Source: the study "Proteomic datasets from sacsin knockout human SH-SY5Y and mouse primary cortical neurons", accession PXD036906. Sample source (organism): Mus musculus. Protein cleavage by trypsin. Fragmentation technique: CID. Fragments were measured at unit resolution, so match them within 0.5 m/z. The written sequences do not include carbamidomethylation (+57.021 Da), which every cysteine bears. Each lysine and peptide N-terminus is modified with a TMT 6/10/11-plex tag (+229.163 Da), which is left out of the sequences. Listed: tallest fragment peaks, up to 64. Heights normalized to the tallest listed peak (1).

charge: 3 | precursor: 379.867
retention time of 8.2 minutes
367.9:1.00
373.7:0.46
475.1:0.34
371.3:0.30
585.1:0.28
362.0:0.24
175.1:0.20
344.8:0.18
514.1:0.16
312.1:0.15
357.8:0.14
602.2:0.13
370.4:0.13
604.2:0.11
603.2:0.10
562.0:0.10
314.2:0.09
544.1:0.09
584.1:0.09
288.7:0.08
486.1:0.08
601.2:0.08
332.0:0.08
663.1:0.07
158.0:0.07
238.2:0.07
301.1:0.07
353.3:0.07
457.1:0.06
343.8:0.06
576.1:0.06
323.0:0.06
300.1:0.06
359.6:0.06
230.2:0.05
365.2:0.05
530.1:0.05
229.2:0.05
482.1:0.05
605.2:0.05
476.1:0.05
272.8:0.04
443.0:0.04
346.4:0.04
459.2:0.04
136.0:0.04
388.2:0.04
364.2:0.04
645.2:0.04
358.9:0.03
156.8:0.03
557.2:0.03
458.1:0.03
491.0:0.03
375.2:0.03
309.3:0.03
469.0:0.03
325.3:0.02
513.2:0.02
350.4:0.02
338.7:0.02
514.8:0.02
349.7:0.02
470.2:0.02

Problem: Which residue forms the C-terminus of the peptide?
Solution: The residue is arginine (R).

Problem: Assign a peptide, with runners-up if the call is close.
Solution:
- ASSSTYHR	0.99

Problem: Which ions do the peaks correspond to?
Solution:
175.1: y1
312.1: y2
576.1: y4
288.7: y4^2
301.1: b1
388.2: b2
562.0: b4
544.1: b4-18
475.1: y3 or b3
373.7: precursor-18^3
136.0: Y immonium

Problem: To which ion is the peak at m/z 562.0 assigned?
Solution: m/z 562.0 corresponds to b4, i.e. the first 4 residues (ASSS), charge 1+.